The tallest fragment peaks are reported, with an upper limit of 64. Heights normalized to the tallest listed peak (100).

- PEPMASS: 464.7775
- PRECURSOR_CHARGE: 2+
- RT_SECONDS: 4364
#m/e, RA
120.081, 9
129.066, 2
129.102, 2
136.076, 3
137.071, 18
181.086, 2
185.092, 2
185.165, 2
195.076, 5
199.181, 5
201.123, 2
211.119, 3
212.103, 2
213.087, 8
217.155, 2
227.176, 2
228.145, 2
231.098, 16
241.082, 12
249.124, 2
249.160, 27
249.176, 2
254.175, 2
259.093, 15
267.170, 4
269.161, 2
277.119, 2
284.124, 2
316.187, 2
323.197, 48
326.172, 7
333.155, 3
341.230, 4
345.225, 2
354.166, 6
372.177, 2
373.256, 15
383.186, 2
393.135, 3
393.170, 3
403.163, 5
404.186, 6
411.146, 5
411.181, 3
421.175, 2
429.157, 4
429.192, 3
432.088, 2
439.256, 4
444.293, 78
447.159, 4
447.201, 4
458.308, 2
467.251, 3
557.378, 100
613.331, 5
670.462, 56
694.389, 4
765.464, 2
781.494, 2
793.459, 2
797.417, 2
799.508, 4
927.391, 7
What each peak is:
y2 217.155
y3 373.256
y4 444.293
y5 557.378
y6 670.462
y7 799.508
b2 259.093
b3 372.177
y7-H2O 781.494
b2-H2O 241.082
b3-H2O 354.166
b4-H2O 467.251
b6-H2O 694.389
b7-H2O 793.459
a2 231.098
int(IL-CO) 199.181
int(IL) 227.176
int(AR) 228.145
int(LAR) 341.230
Proposed peptide: EEILARVV
P(correct): 99%
Elemental formula: C41H73N11O13
Matched intensity: 59%
Protein match: Calpain-2 catalytic subunit (CAPN2, P17655)
Position in protein: 118-125
Taxon: Homo sapiens
Order taken from the database: none

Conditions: Sample from Homo sapiens. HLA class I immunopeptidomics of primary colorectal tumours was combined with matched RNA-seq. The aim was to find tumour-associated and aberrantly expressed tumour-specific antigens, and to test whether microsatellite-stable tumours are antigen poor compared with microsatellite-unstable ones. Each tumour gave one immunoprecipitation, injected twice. Conditions of this sample: material: primary tumor tissue (large intestine); clinical group: colorectal adenocarcinoma; extract: HLA class I peptides (W6/32 immunoprecipitation). Data were acquired on peptides that had not been treated with a protease. Instrument = Orbitrap Ascend.